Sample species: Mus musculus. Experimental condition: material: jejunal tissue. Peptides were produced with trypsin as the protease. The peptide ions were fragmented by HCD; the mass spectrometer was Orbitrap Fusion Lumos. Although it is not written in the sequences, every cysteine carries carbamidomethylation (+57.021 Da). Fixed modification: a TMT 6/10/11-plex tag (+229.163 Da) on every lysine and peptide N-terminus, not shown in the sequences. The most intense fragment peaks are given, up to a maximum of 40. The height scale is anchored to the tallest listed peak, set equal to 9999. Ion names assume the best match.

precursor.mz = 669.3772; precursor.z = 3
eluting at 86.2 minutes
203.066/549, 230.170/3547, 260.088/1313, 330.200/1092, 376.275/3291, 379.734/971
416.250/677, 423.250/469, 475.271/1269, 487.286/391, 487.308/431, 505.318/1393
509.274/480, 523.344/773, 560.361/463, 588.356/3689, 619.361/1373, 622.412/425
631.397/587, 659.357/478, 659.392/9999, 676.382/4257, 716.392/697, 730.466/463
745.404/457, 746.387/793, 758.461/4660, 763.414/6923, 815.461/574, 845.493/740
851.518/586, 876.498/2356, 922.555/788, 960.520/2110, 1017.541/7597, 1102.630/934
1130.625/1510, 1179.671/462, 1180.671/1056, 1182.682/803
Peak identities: 376.275 -> y_1+, 505.318 -> y_2+, 619.361 -> y_3+, 676.382 -> y_4+, 763.414 -> y_5+, 876.498 -> y_6+, 475.271 -> b_3+, 588.356 -> b_4+, 659.392 -> b_5+, 758.461 -> b_6+, 845.493 -> b_7+, 960.520 -> b_8+, 1017.541 -> b_9+, 1130.625 -> b_10+, 487.308 -> y_2-H2O+, 659.357 -> y_4-NH3+, 745.404 -> y_5-H2O+, 746.387 -> y_5-NH3+, 560.361 -> a_4+, 631.397 -> a_5+, 730.466 -> a_6+, 1102.630 -> a_10+, 203.066 -> internal-SD, 260.088 -> internal-SDG, 230.170 -> intact tag
Call: SGTLAVSDGLLSGNEK
Confidence in the match: 99%
Mods: only the fixed ones
Formula: C80[13C]8H150N20[15N]2O30
Theoretical neutral mass: 2005.1097 Da
Precursor error: +0.0 ppm
Share of listed intensity explained: 86%
Protein match: Keratin, type I cytoskeletal 19 (Krt19, P19001)
Position in protein: 69-84
Protein's organism: Mus musculus
Observed mass: 2005.110 Da